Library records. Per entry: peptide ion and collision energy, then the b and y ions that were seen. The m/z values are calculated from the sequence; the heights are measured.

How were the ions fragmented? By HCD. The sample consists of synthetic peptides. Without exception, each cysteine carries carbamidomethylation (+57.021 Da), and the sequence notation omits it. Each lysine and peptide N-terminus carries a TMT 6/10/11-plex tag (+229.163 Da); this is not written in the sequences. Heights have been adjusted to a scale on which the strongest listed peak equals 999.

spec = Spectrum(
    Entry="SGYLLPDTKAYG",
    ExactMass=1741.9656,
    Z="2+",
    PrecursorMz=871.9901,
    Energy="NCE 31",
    peaks=[(317.202, 150, "b1"), (374.224, 150, "b2"), (537.287, 559, "b3"), (650.371, 819, "b4"), (667.398, 110, "y4"), (717.424, 340, "b9^2+"), (752.942, 360, "b10^2+"), (763.455, 999, "b5"), (768.445, 679, "y5"), (834.474, 170, "b11^2+"), (975.535, 390, "b7"), (980.525, 989, "y7"), (1076.583, 60, "b8"), (1093.609, 200, "y8"), (1206.693, 90, "y9")]
)

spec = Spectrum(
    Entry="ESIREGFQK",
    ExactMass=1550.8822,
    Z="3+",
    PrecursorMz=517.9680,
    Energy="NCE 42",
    peaks=[(358.219, 189, "b4^2+"), (359.213, 405, "b1"), (376.276, 999, "y1"), (422.740, 27, "b5^2+"), (446.245, 756, "b2"), (451.251, 54, "b6^2+"), (497.288, 54, "y6^2+"), (504.334, 621, "y2"), (524.785, 27, "b7^2+"), (553.830, 54, "y7^2+"), (559.329, 351, "b3"), (588.814, 54, "b8^2+"), (597.346, 162, "y8^2+"), (651.403, 108, "y3"), (708.424, 243, "y4"), (837.467, 162, "y5")]
)

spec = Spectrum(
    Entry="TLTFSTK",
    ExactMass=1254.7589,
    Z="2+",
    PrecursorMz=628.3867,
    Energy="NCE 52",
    peaks=[(331.218, 999, "b1"), (376.276, 240, "y1"), (444.302, 350, "b2"), (477.323, 100, "y2"), (545.350, 200, "b3"), (564.355, 90, "y3"), (692.418, 30, "b4"), (711.424, 30, "y4"), (779.450, 20, "b5"), (812.472, 20, "y5")]
)

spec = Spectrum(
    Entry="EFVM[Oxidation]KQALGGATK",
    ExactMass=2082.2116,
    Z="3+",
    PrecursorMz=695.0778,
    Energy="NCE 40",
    peaks=[(359.213, 879, "b1"), (376.276, 500, "y1"), (477.323, 310, "y2"), (506.281, 789, "b2"), (548.361, 170, "y3"), (555.325, 40, "b5^2+"), (605.350, 669, "b3"), (619.354, 100, "b6^2+"), (654.873, 70, "b7^2+"), (662.403, 999, "y5"), (666.424, 190, "y9^2+"), (711.415, 20, "b8^2+"), (739.942, 20, "y10^2+"), (752.385, 20, "b4"), (768.436, 20, "b10^2+"), (775.488, 470, "y6"), (846.525, 440, "y7"), (974.583, 180, "y8"), (1331.841, 20, "y9"), (1707.950, 120, "b12")]
)

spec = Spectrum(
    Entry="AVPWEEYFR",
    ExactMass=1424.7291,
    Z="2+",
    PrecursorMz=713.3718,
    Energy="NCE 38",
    peaks=[(175.119, 390, "y1"), (301.207, 999, "b1"), (322.187, 50, "y2"), (400.276, 709, "b2"), (485.251, 140, "y3"), (497.328, 20, "b3"), (513.738, 20, "y7^2+"), (614.293, 100, "y4"), (683.408, 60, "b4"), (743.336, 20, "y5"), (812.450, 60, "b5"), (929.415, 20, "y6"), (941.493, 90, "b6"), (1026.468, 250, "y7"), (1104.556, 20, "b7"), (1125.536, 50, "y8"), (1251.625, 10, "b8")]
)

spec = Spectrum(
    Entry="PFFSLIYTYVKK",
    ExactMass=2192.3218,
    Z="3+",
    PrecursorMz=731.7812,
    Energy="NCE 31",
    peaks=[(367.270, 220, "y2^2+"), (376.276, 609, "y1"), (416.805, 200, "y3^2+"), (474.291, 340, "b2"), (498.336, 430, "y4^2+"), (548.860, 460, "y5^2+"), (621.360, 320, "b3"), (630.392, 609, "y6^2+"), (686.934, 300, "y7^2+"), (708.392, 330, "b4"), (733.534, 569, "y2"), (743.476, 250, "y8^2+"), (786.992, 609, "y9^2+"), (821.476, 619, "b5"), (832.602, 460, "y3"), (860.526, 519, "y10^2+"), (909.534, 559, "b11^2+"), (934.060, 260, "y11^2+"), (934.560, 999, "b6"), (995.665, 390, "y4"), (1096.713, 420, "y5"), (1198.671, 210, "b8"), (1259.776, 500, "y6"), (1372.860, 90, "y7"), (1460.803, 100, "b10")]
)

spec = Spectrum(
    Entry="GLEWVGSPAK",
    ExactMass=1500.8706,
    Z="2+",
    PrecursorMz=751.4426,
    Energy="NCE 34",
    peaks=[(287.192, 220, "b1"), (376.276, 410, "y1"), (400.276, 320, "b2"), (447.313, 40, "y2"), (529.318, 879, "b3"), (544.366, 869, "y3"), (631.398, 220, "y4"), (688.419, 999, "y5"), (715.398, 639, "b4"), (787.488, 410, "y6"), (814.466, 470, "b5"), (871.488, 180, "b6"), (958.520, 310, "b7"), (973.567, 260, "y7"), (1102.609, 110, "y8"), (1126.609, 60, "b9"), (1215.693, 30, "y9")]
)

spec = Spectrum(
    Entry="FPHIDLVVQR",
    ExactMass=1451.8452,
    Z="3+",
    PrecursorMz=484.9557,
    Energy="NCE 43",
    peaks=[(175.119, 160, "y1"), (303.178, 40, "y2"), (306.179, 150, "b3^2+"), (362.721, 10, "b4^2+"), (377.239, 999, "b1"), (402.246, 90, "y3"), (420.234, 240, "b5^2+"), (474.291, 270, "b2"), (476.776, 10, "b6^2+"), (501.314, 90, "y4"), (611.350, 180, "b3"), (614.398, 190, "y5"), (729.425, 190, "y6"), (842.509, 50, "y7")]
)

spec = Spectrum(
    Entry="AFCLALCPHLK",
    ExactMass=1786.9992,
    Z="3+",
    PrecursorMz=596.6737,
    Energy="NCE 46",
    peaks=[(301.207, 260, "b1"), (313.713, 180, "y3^2+"), (362.239, 20, "y4^2+"), (376.276, 749, "y1"), (448.276, 330, "b2"), (489.360, 769, "y2"), (608.306, 999, "b3"), (626.419, 230, "y3"), (721.390, 689, "b4"), (723.471, 170, "y4"), (792.428, 609, "b5"), (883.502, 10, "y5"), (905.512, 120, "b6"), (1065.542, 10, "b7")]
)

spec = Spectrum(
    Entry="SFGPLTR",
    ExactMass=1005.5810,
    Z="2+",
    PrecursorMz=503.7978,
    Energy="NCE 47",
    peaks=[(175.119, 579, "y1"), (276.167, 70, "y2"), (317.202, 280, "b1"), (389.251, 10, "y3"), (464.271, 220, "b2"), (486.303, 50, "y4"), (521.292, 999, "b3"), (543.325, 80, "y5"), (618.345, 40, "b4"), (690.393, 40, "y6"), (731.429, 40, "b5")]
)

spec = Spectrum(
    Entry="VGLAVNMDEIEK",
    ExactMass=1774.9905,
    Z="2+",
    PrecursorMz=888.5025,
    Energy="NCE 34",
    peaks=[(329.239, 749, "b1"), (376.276, 999, "y1"), (386.260, 500, "b2"), (499.344, 687, "b3"), (505.318, 500, "y2"), (570.381, 874, "b4"), (618.402, 312, "y3"), (669.450, 500, "b5"), (747.445, 624, "y4"), (783.493, 312, "b6"), (862.472, 312, "y5"), (914.533, 125, "b7"), (993.512, 187, "y6"), (1029.560, 500, "b8"), (1107.555, 375, "y7"), (1158.603, 250, "b9"), (1206.624, 250, "y8"), (1271.687, 187, "b10"), (1277.661, 312, "y9"), (1390.745, 62, "y10"), (1400.729, 125, "b11"), (1447.766, 312, "y11")]
)

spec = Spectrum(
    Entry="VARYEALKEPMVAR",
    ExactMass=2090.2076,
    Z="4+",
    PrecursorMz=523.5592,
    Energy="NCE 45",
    peaks=[(175.119, 999, "y1"), (246.156, 100, "y2"), (278.692, 200, "b3^2+"), (287.163, 30, "y5^2+"), (329.239, 250, "b1"), (345.224, 100, "y3"), (360.224, 20, "b4^2+"), (400.276, 170, "b2"), (424.745, 160, "b5^2+"), (460.264, 110, "b6^2+"), (463.959, 160, "b8^3+"), (476.265, 80, "y4"), (506.973, 270, "b9^3+"), (516.806, 40, "b7^2+"), (530.313, 80, "y7^2+"), (573.318, 559, "y5"), (583.004, 70, "b11^3+"), (586.855, 50, "y8^2+"), (588.333, 10, "y13^3+"), (616.027, 10, "b12^3+"), (622.373, 80, "y9^2+"), (639.706, 30, "b13^3+"), (686.895, 50, "y10^2+"), (759.956, 20, "b9^2+"), (768.426, 30, "y11^2+"), (808.482, 10, "b10^2+"), (848.483, 30, "b5"), (874.003, 30, "b11^2+"), (881.995, 30, "y13^2+"), (919.520, 10, "b6"), (1032.604, 30, "b7")]
)

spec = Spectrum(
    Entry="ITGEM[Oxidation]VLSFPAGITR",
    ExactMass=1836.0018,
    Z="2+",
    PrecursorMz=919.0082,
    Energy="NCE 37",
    peaks=[(175.119, 440, "y1"), (276.167, 80, "y2"), (343.254, 999, "b1"), (444.302, 360, "b2"), (446.272, 120, "y4"), (501.323, 200, "b3"), (517.309, 40, "y5"), (614.362, 480, "y6"), (630.366, 599, "b4"), (761.430, 280, "y7"), (777.401, 200, "b5"), (848.462, 440, "y8"), (876.470, 120, "b6"), (961.547, 400, "y9"), (989.554, 120, "b7"), (1060.615, 320, "y10"), (1076.586, 80, "b8"), (1494.762, 80, "y14"), (1662.897, 40, "b14")]
)

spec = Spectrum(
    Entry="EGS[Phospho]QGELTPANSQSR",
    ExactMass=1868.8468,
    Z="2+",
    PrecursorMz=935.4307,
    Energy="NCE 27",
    peaks=[(175.119, 140, "y1"), (262.151, 80, "y2"), (359.213, 290, "b1"), (390.210, 50, "y3"), (416.234, 110, "b2"), (477.242, 160, "y4"), (583.233, 100, "b3"), (591.284, 100, "y5"), (662.322, 30, "y6"), (711.291, 30, "b4"), (759.374, 999, "y7"), (768.313, 80, "b5"), (860.422, 380, "y8"), (897.355, 280, "b6"), (973.506, 260, "y9"), (1010.439, 210, "b7"), (1102.549, 40, "y10"), (1111.487, 100, "b8"), (1159.570, 120, "y11"), (1279.577, 30, "b10"), (1287.629, 140, "y12")]
)